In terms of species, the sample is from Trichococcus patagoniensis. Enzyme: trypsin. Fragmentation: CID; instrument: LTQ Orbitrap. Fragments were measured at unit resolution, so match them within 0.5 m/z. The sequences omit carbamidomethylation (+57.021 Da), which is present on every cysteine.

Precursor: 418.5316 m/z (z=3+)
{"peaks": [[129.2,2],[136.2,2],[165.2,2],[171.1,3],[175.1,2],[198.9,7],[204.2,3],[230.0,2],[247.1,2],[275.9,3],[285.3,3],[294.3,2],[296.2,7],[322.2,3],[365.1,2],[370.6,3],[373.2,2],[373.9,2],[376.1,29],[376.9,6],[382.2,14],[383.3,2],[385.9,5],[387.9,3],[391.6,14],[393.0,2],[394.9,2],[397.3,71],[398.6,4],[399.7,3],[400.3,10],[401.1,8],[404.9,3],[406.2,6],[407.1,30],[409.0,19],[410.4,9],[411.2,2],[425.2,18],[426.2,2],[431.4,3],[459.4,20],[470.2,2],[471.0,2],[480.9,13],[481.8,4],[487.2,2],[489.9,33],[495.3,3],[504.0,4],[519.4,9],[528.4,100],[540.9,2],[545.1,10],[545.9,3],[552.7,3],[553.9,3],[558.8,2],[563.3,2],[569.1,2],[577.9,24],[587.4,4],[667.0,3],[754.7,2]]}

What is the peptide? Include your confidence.
M[Oxidation]QEVYQHFR
Probability correct: 99%

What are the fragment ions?
- 136.2: immonium Y
- 294.3: y4 2+
- 322.2: y2
- 376.1: y5 2+
- 425.2: y6 2+
- 459.4: y3
- 480.9: y7-H2O 2+
- 489.9: y7 2+
- 545.1: y8-H2O 2+
- 553.9: y8 2+
- 587.4: y4

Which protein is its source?
RNA-binding protein YlmH (C8U37_101125, A0A2T5IR63), residues 1 to 9.

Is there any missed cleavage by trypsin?
None.

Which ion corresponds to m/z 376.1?
The peak at m/z 376.1 is y5 2+: the last 5 residues (YQHFR), charge 2+.

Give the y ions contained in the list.
y2, y3, y4, y5, y6, y7 and y8.